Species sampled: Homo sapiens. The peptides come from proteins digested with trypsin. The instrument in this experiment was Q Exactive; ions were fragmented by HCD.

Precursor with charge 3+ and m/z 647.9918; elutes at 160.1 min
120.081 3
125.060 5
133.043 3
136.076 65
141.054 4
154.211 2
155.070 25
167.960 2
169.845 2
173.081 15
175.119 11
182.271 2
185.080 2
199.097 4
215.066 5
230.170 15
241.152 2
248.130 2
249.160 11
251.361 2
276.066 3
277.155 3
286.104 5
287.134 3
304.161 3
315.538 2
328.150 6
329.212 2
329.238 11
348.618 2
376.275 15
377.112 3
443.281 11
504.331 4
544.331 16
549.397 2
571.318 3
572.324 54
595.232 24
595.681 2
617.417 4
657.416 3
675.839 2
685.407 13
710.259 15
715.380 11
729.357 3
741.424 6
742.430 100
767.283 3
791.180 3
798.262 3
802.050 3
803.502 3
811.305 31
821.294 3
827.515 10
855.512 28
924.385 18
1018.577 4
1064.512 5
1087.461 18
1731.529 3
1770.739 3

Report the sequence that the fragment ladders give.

The precursor ion (m/z 647.9918, charge 3+) has a neutral mass of 1940.954 Da.

y-ion series, C-terminus onward, starting at 19.018 (water plus a proton):
y1 175.119: +156.101 = R
y2 304.161: +129.042 = E
y4 595.232: +291.071 = a gap consistent with C(+57.02) + M
y5 710.259: +115.027 = D
y6 811.305: +101.046 = T
y7 924.385: +113.080 = L/I
y8 1087.461: +163.076 = Y
Taking the last y ion from MH+ leaves 854.50 = an unassigned stretch

b series, N-terminal end first, starting from the mass of a proton (1.007):
b1 329.238: +328.231 = V with the terminal +229.16
b2 443.281: +114.043 = N
b3 572.324: +129.043 = E
b4 685.407: +113.083 = L/I
b5 742.430: +57.023 = G
b6 855.512: +113.082 = L/I
b7 1018.577: +163.065 = Y

Result: (+229.16)-VNELGLYLTD<291.071>ER, incomplete where a mass is shown. Any L could be I.

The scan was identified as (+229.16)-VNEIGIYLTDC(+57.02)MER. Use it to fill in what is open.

C(+57.02)M weighs 291.071, for the gap of 291.071.
Whole peptide: calculated 1940.954 Da, measured 1940.954.

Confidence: 0.99
Assignments:
742.43 b5
136.08 imm. Y
572.32 b3
811.31 y6
855.51 b6
595.23 y4
924.39 y7
1087.46 y8
544.33 a3
710.26 y5
230.17 intact tag
685.41 b4
175.12 y1
329.24 b1
249.16 IY-CO internal
443.28 b2
827.52 a6
1018.58 b7
276.07 DC(+57.02) internal
277.16 IY internal
657.42 a4
377.11 TDC(+57.02) internal
287.13 y2-NH3
304.16 y2
133.04 imm. C(cam)